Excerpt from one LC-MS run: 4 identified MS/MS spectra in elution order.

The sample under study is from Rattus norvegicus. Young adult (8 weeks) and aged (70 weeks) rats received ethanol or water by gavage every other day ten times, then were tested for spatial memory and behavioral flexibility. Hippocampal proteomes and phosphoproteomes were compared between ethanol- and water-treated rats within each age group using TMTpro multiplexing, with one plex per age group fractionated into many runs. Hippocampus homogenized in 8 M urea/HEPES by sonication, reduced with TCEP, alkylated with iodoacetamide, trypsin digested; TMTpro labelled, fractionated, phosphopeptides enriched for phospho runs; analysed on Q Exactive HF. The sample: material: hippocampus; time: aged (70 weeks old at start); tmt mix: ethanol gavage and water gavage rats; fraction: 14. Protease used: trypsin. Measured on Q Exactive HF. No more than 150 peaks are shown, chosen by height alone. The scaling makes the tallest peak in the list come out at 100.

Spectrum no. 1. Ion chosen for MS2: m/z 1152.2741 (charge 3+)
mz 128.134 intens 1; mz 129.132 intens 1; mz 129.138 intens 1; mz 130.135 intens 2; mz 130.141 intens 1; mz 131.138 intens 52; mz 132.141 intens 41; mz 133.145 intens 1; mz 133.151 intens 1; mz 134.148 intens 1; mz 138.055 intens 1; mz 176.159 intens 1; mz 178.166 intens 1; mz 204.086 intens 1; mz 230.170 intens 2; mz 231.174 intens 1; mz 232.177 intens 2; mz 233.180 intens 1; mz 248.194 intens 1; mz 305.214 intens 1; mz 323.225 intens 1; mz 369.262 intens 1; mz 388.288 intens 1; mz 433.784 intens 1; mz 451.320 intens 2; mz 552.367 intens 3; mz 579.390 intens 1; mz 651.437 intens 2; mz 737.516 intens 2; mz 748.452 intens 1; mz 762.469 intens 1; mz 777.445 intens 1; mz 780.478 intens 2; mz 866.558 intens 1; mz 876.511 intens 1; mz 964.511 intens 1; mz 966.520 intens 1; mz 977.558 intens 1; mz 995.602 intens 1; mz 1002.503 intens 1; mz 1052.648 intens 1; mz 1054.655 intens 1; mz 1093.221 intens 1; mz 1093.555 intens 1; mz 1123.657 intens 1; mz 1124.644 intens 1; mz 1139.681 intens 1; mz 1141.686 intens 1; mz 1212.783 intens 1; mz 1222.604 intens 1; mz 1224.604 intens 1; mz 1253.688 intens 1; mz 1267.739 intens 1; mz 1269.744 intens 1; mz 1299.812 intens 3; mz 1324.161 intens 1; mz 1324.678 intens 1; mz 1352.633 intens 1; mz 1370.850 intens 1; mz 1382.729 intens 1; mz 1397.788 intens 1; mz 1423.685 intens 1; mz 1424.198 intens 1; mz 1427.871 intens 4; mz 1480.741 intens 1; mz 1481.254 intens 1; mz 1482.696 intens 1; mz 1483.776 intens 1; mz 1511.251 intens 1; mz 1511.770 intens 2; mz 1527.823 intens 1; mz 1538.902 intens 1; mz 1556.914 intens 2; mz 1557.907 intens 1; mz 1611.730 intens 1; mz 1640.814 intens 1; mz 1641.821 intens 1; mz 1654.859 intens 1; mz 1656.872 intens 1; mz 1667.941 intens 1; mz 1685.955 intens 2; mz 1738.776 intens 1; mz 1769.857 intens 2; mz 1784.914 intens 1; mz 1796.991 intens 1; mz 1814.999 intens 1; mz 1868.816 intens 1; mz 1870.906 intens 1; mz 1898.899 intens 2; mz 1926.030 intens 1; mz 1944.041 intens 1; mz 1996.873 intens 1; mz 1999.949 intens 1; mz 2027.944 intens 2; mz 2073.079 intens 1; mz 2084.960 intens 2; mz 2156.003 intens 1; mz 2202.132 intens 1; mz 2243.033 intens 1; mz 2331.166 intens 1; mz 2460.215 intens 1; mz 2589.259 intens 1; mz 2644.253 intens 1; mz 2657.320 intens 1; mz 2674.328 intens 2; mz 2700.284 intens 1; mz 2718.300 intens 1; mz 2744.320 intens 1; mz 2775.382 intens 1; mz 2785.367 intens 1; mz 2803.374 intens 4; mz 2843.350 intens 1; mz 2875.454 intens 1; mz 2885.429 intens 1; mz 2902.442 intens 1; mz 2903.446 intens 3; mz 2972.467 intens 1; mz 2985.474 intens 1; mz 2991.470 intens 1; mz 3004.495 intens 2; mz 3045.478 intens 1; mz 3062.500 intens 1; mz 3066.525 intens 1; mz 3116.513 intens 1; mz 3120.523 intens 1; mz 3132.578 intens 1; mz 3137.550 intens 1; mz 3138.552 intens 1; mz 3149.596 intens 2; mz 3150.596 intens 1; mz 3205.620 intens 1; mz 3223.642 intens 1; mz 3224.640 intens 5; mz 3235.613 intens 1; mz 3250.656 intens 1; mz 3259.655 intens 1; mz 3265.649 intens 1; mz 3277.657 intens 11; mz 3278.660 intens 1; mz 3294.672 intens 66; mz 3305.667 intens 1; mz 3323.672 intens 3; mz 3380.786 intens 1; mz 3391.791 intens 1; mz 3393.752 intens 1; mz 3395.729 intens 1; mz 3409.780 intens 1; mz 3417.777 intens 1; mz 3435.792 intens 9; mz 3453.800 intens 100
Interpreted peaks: y1 at 451.320, y2 at 552.367, y3 at 651.437, y4 at 780.478, y5 at 1212.783, y6 at 1299.812, y7 at 1370.850, y8 at 1427.871, y9 at 1556.914, y10 at 1685.955, y11 at 1814.999, y12 at 1944.041, y13 at 2073.079, y14 at 2202.132, y15 at 2331.166, y16 at 2460.215, y17 at 2589.259, y18 at 2718.300, b1 at 737.516, b1^2 at 369.262, b2 at 866.558, b2^2 at 433.784, b3 at 995.602, b4 at 1124.644, b5 at 1253.688, b6 at 1382.729, b7 at 1511.770, b8 at 1640.814, b9 at 1769.857, b10 at 1898.899, b11 at 2027.944, b12 at 2084.960, b13 at 2156.003, b14 at 2243.033, b17 at 2903.446, b18 at 3004.495, y4-H2O at 762.469, y9-H2O at 1538.902, y10-H2O at 1667.941, y11-H2O at 1796.991, y12-H2O at 1926.030, y18-H2O at 2700.284, b15-H2O at 2657.320, b17-H2O at 2885.429, a7 at 1483.776, a10 at 1870.906, a11 at 1999.949, a17 at 2875.454, tag ion at 305.214, reporter at 128.134, reporter at 129.132, reporter at 129.138, reporter at 130.135, reporter at 130.141, reporter at 131.138, reporter at 132.141, reporter at 133.145, reporter at 133.151, reporter at 134.148, y9 M+1 at 1557.907, b8 M+1 at 1641.821
Candidate peptides:
1) (tmtpro)-K(tmtpro)EEEEEEEEEEGASK(tmtpro)EVTK(tmtpro), probability 99%
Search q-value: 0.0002

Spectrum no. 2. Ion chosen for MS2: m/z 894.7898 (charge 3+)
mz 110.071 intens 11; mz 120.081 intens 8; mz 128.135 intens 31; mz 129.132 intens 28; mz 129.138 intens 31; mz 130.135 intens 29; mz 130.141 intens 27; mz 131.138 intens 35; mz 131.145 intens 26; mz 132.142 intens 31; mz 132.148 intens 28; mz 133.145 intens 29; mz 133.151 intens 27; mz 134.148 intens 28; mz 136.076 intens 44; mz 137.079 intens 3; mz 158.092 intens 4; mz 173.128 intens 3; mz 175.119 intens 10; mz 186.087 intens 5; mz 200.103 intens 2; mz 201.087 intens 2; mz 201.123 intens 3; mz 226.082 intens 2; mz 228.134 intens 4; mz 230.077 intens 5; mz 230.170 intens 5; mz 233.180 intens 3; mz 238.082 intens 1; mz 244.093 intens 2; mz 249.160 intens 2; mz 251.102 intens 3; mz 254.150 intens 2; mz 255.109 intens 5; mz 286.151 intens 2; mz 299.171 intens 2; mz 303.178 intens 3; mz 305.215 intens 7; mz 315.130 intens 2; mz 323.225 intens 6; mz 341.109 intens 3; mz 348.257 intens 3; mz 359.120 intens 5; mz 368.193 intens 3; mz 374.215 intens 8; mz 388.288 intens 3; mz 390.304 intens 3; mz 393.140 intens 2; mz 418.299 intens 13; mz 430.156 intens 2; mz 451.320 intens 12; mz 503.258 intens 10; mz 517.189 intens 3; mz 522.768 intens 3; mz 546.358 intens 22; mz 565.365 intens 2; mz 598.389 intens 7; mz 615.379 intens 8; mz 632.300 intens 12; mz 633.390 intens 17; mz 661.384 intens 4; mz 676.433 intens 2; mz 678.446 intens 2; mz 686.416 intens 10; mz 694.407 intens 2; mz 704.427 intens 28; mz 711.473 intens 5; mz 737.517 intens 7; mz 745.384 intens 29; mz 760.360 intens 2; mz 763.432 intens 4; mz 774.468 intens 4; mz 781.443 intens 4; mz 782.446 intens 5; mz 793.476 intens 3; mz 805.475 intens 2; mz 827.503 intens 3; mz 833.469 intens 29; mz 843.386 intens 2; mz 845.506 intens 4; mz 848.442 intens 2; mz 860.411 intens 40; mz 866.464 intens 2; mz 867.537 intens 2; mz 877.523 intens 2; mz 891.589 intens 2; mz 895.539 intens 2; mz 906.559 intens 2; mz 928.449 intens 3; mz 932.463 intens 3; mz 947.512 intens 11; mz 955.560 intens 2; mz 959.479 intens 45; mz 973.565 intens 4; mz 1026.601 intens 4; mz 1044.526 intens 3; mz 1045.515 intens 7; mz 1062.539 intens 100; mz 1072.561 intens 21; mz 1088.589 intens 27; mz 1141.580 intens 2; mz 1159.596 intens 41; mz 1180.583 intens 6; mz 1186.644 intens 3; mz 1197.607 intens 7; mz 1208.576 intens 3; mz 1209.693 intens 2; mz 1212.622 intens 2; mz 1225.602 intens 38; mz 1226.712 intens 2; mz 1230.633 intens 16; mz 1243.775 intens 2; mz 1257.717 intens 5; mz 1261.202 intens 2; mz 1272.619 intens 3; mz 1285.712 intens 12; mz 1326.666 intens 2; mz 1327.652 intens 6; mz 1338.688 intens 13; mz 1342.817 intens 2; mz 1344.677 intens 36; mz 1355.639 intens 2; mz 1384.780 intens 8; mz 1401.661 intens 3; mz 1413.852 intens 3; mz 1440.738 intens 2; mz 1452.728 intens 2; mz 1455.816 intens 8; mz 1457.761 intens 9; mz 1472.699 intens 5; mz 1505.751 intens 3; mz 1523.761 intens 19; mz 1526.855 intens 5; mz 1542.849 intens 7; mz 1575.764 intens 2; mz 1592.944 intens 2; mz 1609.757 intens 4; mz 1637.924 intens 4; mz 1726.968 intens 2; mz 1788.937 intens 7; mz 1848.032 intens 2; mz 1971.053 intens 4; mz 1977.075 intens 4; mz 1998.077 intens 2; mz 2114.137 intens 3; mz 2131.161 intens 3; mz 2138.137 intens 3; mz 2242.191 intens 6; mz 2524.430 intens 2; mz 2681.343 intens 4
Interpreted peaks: y1 at 175.119, y2 at 303.178, y3 at 374.215, y4 at 503.258, y5 at 632.300, y6 at 745.384, y7 at 860.411, y8 at 959.479, y9 at 1072.561, y10 at 1159.596, y11 at 1230.633, y12 at 1344.677, y13 at 1457.761, b1 at 418.299, b2 at 546.358, b3 at 633.390, b4 at 704.427, b5 at 833.469, b6 at 947.512, b7 at 1062.539, b8 at 1225.602, b9 at 1338.688, b10 at 1452.728, b11 at 1523.761, y1-NH3 at 158.092, y2-NH3 at 286.151, y7-NH3 at 843.386, y10-H2O at 1141.580, y11-H2O at 1212.622, y12-H2O at 1326.666, y12-NH3 at 1327.652, y13-NH3 at 1440.738, b3-H2O at 615.379, b4-H2O at 686.416, b7-H2O at 1044.526, b7-NH3 at 1045.515, b8-NH3 at 1208.576, b11-H2O at 1505.751, a1 at 390.304, a4 at 676.433, a5 at 805.475, a8 at 1197.607, int(SL-CO) at 173.128, int(NA) at 186.087, int(AQ) at 200.103, int(AE) at 201.087, int(SL) at 201.123, int(EN-H2O) at 226.082, int(IN) at 228.134, int(ND) at 230.077, int(EN) at 244.093, int(INA) at 299.171, int(AEN) at 315.130, int(END-H2O) at 341.109, int(END) at 359.120, int(NDY) at 393.140, int(AEND) at 430.156, Imm-Y at 136.076, tag ion at 305.215, reporter at 128.135, reporter at 129.132, reporter at 129.138, reporter at 130.135, reporter at 130.141, reporter at 131.138, reporter at 131.145, reporter at 132.142, reporter at 132.148, reporter at 133.145, reporter at 133.151, reporter at 134.148, Imm-Y M+1 at 137.079
Candidate peptides:
1) (tmtpro)-LQSAENDYINASLVDIEEAQR, probability 99%
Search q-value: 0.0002

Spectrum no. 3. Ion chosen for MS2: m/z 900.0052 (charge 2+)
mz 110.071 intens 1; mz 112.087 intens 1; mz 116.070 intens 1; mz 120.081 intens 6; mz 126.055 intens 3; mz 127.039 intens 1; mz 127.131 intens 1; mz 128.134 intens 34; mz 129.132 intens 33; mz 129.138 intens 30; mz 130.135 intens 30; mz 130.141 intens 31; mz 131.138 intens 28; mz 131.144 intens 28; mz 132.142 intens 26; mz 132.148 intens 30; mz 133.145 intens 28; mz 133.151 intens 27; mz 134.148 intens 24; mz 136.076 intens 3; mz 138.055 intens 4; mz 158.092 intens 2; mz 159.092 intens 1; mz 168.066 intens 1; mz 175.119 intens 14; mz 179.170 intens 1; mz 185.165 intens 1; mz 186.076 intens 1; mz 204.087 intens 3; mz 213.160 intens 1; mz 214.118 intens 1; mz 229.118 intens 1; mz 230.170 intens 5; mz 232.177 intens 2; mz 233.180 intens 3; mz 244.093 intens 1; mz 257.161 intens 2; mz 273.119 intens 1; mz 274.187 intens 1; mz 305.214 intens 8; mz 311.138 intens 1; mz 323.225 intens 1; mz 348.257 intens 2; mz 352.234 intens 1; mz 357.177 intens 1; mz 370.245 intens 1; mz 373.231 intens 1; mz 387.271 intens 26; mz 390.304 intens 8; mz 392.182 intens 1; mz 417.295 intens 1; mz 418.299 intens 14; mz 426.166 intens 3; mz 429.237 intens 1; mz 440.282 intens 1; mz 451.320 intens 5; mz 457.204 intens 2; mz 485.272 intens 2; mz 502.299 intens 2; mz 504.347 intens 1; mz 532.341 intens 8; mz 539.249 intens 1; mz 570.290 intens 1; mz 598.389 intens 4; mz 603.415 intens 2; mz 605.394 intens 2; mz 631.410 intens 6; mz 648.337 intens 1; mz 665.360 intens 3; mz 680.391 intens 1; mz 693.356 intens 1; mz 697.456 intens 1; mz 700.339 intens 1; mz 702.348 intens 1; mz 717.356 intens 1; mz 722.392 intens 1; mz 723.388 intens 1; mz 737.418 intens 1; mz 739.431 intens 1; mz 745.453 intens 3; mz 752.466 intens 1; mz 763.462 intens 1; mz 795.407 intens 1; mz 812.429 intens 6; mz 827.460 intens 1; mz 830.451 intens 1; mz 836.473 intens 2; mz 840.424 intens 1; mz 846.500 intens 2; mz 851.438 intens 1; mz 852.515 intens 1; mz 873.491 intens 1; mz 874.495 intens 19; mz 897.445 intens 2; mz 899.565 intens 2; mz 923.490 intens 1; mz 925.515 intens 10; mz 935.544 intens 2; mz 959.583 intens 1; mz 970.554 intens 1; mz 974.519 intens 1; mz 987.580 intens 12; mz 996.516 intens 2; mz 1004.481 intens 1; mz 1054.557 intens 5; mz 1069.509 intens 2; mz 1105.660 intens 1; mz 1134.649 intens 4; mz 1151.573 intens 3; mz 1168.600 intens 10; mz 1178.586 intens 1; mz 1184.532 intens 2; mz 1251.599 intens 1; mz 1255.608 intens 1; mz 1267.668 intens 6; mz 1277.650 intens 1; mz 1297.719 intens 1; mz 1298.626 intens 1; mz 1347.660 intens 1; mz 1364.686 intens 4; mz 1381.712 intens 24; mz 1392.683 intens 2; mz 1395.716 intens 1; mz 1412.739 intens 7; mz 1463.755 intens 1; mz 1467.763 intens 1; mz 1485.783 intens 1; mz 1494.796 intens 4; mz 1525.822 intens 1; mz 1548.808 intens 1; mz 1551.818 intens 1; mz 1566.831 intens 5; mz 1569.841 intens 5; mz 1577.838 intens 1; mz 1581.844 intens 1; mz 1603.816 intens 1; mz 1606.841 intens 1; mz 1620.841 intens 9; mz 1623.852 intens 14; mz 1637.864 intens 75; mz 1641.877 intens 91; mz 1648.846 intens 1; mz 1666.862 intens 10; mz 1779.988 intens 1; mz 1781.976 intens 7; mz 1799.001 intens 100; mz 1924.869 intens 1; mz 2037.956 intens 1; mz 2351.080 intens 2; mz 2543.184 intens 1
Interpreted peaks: y1 at 175.119, y2 at 274.187, y3 at 387.271, y4 at 502.299, y5 at 665.360, y6 at 812.429, y7 at 925.515, y8 at 1054.557, y9 at 1168.600, y10 at 1267.668, y11 at 1381.712, b1 at 418.299, b2 at 532.341, b3 at 631.410, b4 at 745.453, b5 at 874.495, b6 at 987.580, b7 at 1134.649, b8 at 1297.719, b9 at 1412.739, b10 at 1525.822, y1-NH3 at 158.092, y2-NH3 at 257.161, y3-NH3 at 370.245, y4-NH3 at 485.272, y5-NH3 at 648.337, y6-NH3 at 795.407, y9-NH3 at 1151.573, y11-NH3 at 1364.686, b6-NH3 at 970.554, b9-NH3 at 1395.716, a1 at 390.304, a2 at 504.347, a3 at 603.415, a5 at 846.500, a6 at 959.583, prec at 1799.001, int(NEI) at 357.177, int(YDL) at 392.182, int(FYD) at 426.166, int(NVNE) at 457.204, int(IFYD) at 539.249, Imm-R-NH3 at 112.087, Imm-F at 120.081, Imm-Y at 136.076, tag ion at 305.214, reporter at 127.131, reporter at 128.134, reporter at 129.132, reporter at 129.138, reporter at 130.135, reporter at 130.141, reporter at 131.138, reporter at 131.144, reporter at 132.142, reporter at 132.148, reporter at 133.145, reporter at 133.151, reporter at 134.148
Candidate peptides:
1) (tmtpro)-INVNEIFYDLVR, probability 99%
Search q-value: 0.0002

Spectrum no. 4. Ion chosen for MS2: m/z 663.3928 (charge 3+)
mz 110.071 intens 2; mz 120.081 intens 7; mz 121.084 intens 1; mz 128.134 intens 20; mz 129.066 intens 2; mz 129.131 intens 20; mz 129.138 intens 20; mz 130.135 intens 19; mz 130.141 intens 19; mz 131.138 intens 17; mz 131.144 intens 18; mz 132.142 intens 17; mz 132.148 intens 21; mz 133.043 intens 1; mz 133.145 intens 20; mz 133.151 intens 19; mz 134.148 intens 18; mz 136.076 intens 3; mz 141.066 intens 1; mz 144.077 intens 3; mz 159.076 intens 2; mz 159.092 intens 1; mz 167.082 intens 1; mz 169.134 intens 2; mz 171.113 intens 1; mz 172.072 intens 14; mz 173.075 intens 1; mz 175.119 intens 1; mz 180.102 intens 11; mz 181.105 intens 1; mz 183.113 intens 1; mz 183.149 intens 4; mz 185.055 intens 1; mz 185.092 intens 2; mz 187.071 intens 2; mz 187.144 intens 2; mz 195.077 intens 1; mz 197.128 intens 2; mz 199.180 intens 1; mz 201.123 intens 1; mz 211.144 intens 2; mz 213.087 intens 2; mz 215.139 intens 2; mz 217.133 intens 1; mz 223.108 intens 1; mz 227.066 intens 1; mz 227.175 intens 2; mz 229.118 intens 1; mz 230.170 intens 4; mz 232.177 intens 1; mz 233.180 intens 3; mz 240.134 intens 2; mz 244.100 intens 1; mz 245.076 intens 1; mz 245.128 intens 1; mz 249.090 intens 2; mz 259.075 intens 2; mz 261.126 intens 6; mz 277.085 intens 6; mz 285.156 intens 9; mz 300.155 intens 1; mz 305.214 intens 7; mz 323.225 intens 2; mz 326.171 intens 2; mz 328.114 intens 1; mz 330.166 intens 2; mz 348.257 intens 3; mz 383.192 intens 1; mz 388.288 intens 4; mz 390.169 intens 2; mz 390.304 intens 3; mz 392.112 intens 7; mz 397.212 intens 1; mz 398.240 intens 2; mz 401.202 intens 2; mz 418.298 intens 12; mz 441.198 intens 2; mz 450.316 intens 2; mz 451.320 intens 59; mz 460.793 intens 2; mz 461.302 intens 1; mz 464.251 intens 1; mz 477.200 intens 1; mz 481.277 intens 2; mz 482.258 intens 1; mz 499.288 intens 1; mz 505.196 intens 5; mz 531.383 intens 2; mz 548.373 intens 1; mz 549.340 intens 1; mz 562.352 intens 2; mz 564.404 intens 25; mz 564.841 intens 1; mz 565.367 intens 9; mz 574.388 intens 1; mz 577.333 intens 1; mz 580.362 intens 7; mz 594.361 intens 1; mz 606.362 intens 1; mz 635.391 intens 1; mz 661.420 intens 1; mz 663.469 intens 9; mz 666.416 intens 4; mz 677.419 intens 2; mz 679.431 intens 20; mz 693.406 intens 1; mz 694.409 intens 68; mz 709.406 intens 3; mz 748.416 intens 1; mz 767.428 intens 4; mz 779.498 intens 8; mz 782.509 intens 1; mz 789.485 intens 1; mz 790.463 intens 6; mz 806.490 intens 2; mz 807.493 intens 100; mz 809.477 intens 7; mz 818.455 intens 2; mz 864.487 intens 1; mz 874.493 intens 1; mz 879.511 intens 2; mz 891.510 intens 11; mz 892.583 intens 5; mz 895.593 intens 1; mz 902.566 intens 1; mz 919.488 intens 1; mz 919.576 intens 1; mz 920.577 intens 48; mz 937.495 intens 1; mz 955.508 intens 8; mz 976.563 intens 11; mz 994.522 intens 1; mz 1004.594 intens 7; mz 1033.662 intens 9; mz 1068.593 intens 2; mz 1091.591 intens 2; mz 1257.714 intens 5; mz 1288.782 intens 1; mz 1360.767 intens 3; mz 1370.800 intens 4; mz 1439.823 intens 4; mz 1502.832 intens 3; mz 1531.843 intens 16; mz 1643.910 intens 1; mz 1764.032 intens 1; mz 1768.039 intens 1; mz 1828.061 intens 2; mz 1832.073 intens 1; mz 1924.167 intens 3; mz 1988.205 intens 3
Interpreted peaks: y1 at 451.320, y2 at 564.404, y3 at 679.431, y5 at 955.508, y6 at 1068.593, b1 at 418.298, b2 at 565.367, b3 at 694.409, b4 at 807.493, b5 at 920.577, b6 at 1033.662, y3-H2O at 661.420, y4-H2O at 790.463, y5-CH4SO at 891.510, y5-H2O at 937.495, y6-CH4SO at 1004.594, b4-H2O at 789.485, b5-H2O at 902.566, b9-CH4SO at 1360.767, a1 at 390.304, a3 at 666.416, a4 at 779.498, a5 at 892.583, int(LI-CO) at 199.180, int(DI-CO) at 201.123, int(ED-H2O) at 227.066, int(LI) at 227.175, int(DI) at 229.118, int(ED) at 245.076, int(M(ox)E-CO) at 249.090, int(M(ox)E-H2O) at 259.075, int(LM(ox)) at 261.126, int(M(ox)E) at 277.085, int(LM(ox)E) at 390.169, int(M(ox)ED) at 392.112, int(LM(ox)ED) at 505.196, Imm-F at 120.081, tag ion at 305.214, reporter at 128.134, reporter at 129.131, reporter at 129.138, reporter at 130.135, reporter at 130.141, reporter at 131.138, reporter at 131.144, reporter at 132.142, reporter at 132.148, reporter at 133.145, reporter at 133.151, reporter at 134.148, Imm-F M+1 at 121.084
Candidate peptides:
1) (tmtpro)-LFELILM(ox)EDIK(tmtpro), probability 99%
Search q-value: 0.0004